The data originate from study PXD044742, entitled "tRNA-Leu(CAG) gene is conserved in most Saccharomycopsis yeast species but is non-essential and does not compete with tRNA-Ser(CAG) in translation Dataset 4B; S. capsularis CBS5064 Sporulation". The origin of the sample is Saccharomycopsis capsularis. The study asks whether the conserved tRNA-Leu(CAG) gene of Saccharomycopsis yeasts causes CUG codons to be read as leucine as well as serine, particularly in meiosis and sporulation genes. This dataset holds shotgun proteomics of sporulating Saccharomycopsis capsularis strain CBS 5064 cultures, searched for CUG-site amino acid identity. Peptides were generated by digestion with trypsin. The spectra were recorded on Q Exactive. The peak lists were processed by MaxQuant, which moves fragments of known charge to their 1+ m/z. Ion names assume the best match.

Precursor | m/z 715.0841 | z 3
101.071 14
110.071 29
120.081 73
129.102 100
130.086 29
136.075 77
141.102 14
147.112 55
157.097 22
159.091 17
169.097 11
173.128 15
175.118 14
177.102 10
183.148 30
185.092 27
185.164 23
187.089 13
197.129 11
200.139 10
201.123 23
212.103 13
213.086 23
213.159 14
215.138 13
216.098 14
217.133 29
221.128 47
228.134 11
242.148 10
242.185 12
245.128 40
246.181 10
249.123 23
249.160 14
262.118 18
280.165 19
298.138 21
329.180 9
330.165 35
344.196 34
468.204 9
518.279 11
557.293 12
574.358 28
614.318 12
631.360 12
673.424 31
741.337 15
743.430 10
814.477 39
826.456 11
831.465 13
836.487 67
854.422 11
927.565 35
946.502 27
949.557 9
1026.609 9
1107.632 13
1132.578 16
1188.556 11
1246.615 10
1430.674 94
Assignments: 101.071 [imm. Q], 129.102 [y1-H2O], 130.086 [y1-NH3], 136.075 [imm. Y], 147.112 [y1], 185.164 [a2], 213.159 [b2], 246.181 [y2], 298.138 [internal PAE], 329.180 [internal SQL], 574.358 [y5], 673.424 [y6], 826.456 [b8], 836.487 [y7], 949.557 [y8], 1107.632 [y10]
Possible peptides: {"VLKPAESTPLSALYVSQLVK": "probable"}
Modified residues: none
Elemental formula: C99H167N23O29
Monoisotopic mass: 2142.2300 Da
Precursor error: +0.2 ppm
Intensity explained: 33%
Bond coverage: 9 of 19
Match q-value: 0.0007
Protein match: Aldehyde dehydrogenase 5, mitochondrial (DASC09_036440, A0AAV5QNR9)
Position in protein: 255-274
Precursor neutral mass: 2142.230 Da